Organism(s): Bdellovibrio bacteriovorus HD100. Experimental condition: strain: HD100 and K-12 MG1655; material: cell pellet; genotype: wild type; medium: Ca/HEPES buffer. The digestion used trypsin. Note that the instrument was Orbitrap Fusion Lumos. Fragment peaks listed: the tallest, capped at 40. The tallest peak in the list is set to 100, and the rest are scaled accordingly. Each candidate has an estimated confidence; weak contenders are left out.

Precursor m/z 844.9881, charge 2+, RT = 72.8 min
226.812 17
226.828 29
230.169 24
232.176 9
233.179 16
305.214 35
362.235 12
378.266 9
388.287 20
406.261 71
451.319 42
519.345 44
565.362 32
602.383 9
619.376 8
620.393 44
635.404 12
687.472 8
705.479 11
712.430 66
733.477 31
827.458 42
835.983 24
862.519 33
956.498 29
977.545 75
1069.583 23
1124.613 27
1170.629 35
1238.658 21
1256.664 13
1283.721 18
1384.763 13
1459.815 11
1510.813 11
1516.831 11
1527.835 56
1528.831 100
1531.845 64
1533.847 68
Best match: [TMTpro]-TITLEDFNK[TMTpro]
P(correct): 99%
Chemical formula: C64[13C]14H127N13[15N]4O23 | Calculated monoisotopic mass: 1687.9642 Da | Precursor error: -1.5 ppm | Bond coverage: 8 of 8 | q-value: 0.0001
Annotated peaks:
305.214 whole tag
378.266 a1
406.261 b1
451.319 y1
519.345 b2
565.362 y2
602.383 b3-H2O
620.393 b3
705.479 a4
712.430 y3
733.477 b4
827.458 y4
835.983 parent-H2O++
862.519 b5
956.498 y5
977.545 b6
1069.583 y6
1124.613 b7
1170.629 y7
1238.658 b8
1283.721 y8